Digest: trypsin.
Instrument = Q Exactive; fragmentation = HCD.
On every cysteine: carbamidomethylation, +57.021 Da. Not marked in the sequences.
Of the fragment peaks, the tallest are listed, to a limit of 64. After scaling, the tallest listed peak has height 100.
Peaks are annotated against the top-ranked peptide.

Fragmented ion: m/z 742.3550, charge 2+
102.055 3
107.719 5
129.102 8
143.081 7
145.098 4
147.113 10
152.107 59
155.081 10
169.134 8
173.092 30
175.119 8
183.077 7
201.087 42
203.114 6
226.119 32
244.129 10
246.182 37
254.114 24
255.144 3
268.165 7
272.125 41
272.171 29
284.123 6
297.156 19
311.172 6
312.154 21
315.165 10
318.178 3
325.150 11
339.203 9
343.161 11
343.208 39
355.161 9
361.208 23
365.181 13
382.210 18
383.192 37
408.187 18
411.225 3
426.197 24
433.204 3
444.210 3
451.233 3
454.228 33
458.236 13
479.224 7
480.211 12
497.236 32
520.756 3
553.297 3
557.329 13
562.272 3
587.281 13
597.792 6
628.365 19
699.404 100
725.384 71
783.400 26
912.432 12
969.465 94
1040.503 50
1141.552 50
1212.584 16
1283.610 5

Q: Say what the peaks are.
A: y1 +R 175.119, y2 +P 272.171, y3 +A 343.208, y4 +D 458.236, y5 +E 587.281, y6 +K[+68.0262] 783.400, y8 +GE 969.465, y9 +A 1040.503, y9++ 520.756, y10 +T 1141.552, y11 +A 1212.584, y12 +A 1283.610, b2 +EA 201.087, b3 +A 272.125, b4 +A 343.161, b5 +T 444.210, y2-NH3 255.144, y10-H2O++ 562.272, y11-H2O++ 597.792, b2-H2O 183.077, b3-H2O 254.114, b4-H2O 325.150, b5-H2O 426.197, b6-H2O 497.236, a1 102.055, a2 173.092, a3 244.129, a4 315.165, internal AA 143.081, internal DAP 284.123, internal GEK[+68.0262]-H2O 365.181, internal GEK[+68.0262] 383.192, internal AGEK[+68.0262] 454.228

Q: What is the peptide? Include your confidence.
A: EAAATAGEK[+68.0262]EDAPR (99%)

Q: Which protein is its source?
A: RNA chaperone ProQ (proQ, P45577), residues 123 to 136.

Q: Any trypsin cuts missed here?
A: Zero.

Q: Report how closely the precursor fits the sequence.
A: Against the calculated m/z of 742.3548, the error is +0.3 ppm.